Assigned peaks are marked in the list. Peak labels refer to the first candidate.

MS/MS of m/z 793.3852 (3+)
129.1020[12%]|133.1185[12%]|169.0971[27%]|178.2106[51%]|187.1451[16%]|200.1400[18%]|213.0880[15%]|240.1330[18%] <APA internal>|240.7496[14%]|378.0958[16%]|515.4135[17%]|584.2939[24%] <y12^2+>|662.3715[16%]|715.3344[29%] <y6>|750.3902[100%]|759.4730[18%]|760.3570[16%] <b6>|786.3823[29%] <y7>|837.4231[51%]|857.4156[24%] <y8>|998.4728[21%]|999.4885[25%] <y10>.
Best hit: LYPEWADPAPAPAAAAADAQEPR
ID confidence: high, 90%
Chemical formula: C107H156N28O34
Error: -0.0 ppm
Backbone bonds with an ion: 6 of 22
Protein match: Glycogen debranching enzyme (LOC113495376, A0A7E5VNL0)
Measured neutral mass: 2377.134 Da

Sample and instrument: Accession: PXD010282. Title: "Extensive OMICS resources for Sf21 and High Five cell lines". Species in the dataset: Spodoptera frugiperda and Trichoplusia ni. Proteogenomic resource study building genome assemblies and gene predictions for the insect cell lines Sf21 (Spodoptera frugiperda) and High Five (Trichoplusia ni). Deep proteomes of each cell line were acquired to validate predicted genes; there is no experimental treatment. Recorded for this sample: strain: High Five; material: cells; extract: tryptic peptides, high pH reversed-phase prefractionated; method: MaxQuant Andromeda peak list, HCD FTMS. Enzyme: trypsin. Multiply charged fragments may be listed at their singly charged m/z, since the data were charge-deconvoluted.